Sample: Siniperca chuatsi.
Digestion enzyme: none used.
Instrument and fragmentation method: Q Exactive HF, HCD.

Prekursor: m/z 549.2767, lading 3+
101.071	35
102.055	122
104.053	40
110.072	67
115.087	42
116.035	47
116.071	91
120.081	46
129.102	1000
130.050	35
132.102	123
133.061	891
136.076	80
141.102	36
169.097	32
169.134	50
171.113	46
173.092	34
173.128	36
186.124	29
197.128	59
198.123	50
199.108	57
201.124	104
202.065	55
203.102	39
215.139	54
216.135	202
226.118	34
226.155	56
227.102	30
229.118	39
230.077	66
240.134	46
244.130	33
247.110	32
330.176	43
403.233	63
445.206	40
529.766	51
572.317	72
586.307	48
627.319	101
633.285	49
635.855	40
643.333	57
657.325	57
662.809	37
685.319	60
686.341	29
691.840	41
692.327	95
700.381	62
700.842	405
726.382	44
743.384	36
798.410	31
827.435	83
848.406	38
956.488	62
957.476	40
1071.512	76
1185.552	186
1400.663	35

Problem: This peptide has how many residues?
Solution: 14 residues in total.

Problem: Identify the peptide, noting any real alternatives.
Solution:
1. SKNDETVRQLNDIN (confidence 99%)

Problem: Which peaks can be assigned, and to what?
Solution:
101.071: Q immonium
102.055: E immonium
116.035: y1-NH3
133.061: y1
198.123: b2-H2O
199.108: b2-NH3
216.135: b2
229.118: y2-NH3
330.176: b3
445.206: b4
529.766: b9++
586.307: b10++
643.333: b11++
691.840: b12-H2O++
692.327: b12-NH3++
700.842: b12++

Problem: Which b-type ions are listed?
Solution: b2, b3, b4, b9, b10, b11 and b12.